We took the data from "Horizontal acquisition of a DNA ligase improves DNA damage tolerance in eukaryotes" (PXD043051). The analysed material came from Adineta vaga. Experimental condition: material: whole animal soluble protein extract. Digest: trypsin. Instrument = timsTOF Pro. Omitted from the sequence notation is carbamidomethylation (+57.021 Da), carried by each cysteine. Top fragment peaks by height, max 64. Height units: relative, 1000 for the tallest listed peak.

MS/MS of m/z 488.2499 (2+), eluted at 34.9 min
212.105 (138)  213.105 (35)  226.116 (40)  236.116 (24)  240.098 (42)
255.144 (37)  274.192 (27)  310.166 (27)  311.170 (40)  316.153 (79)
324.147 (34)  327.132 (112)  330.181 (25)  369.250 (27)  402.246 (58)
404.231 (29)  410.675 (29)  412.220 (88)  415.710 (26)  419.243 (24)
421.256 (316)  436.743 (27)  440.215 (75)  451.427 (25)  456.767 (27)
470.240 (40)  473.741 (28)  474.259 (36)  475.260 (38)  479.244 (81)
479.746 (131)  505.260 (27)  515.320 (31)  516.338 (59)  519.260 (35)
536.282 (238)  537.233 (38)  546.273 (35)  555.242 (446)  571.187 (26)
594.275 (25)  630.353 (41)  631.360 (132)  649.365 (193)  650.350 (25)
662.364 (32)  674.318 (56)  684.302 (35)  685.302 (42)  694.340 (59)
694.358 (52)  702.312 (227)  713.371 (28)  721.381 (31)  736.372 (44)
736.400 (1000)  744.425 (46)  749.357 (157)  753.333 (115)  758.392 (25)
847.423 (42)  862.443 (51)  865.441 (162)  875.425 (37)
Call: QE(-18.01)SIDFVR [65%]
Annotation:
212.105 (138) [a2]  213.105 (35) [?]  226.116 (40) [?]  236.116 (24) [?]  240.098 (42) [b2]
255.144 (37) [?]  274.192 (27) [y2]  310.166 (27) [?]  311.170 (40) [?]  316.153 (79) [int SID]
324.147 (34) [?]  327.132 (112) [b3]  330.181 (25) [?]  369.250 (27) [?]  402.246 (58) [?]
404.231 (29) [y3-NH3]  410.675 (29) [?]  412.220 (88) [a4]  415.710 (26) [y7-NH3(2+)]  419.243 (24) [?]
421.256 (316) [y3]  436.743 (27) [?]  440.215 (75) [b4]  451.427 (25) [?]  456.767 (27) [?]
470.240 (40) [?]  473.741 (28) [?]  474.259 (36) [?]  475.260 (38) [int IDFV]  479.244 (81) [prec-H2O(2+)]
479.746 (131) [?]  505.260 (27) [?]  515.320 (31) [?]  516.338 (59) [?]  519.260 (35) [y4-NH3]
536.282 (238) [y4]  537.233 (38) [b5-H2O]  546.273 (35) [?]  555.242 (446) [b5]  571.187 (26) [?]
594.275 (25) [?]  630.353 (41) [?]  631.360 (132) [y5-H2O]  649.365 (193) [y5]  650.350 (25) [?]
662.364 (32) [?]  674.318 (56) [a6]  684.302 (35) [b6-H2O]  685.302 (42) [?]  694.340 (59) [?]
694.358 (52) [?]  702.312 (227) [b6]  713.371 (28) [?]  721.381 (31) [?]  736.372 (44) [?]
736.400 (1000) [y6]  744.425 (46) [?]  749.357 (157) [?]  753.333 (115) [?]  758.392 (25) [?]
847.423 (42) [y7]  862.443 (51) [?]  865.441 (162) [?]  875.425 (37) [?]